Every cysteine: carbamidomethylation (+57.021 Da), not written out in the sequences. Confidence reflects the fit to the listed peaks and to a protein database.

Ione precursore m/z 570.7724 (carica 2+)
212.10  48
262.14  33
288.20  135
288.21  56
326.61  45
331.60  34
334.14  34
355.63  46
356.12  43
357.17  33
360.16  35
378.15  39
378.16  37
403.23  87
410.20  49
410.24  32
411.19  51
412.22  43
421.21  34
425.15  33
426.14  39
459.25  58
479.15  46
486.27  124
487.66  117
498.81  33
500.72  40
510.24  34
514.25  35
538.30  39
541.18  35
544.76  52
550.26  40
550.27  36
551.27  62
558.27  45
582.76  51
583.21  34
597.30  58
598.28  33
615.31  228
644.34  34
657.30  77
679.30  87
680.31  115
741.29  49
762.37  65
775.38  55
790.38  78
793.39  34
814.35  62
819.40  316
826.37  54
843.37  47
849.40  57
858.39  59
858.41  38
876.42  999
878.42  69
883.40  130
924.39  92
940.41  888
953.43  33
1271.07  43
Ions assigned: 288.20: y2; 334.14: internal GFE; 403.23: y3; 550.26: y4; 679.30: y5; 762.37: y6-CH4SO; 819.40: y7-CH4SO; 826.37: y6; 876.42: y8-CH4SO; 883.40: y7; 940.41: y8
Best candidate: SLGGFEM[Oxidation]DLR - high, 99%
Modified residues: oxidation on M7; Theoretical neutral mass: 1139.5281 Da; Explained intensity: 50%; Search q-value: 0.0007; Observed mass: 1139.530 Da

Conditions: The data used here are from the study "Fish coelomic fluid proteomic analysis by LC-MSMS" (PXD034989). Digest: trypsin. What were the spectra measured on? timsTOF Pro.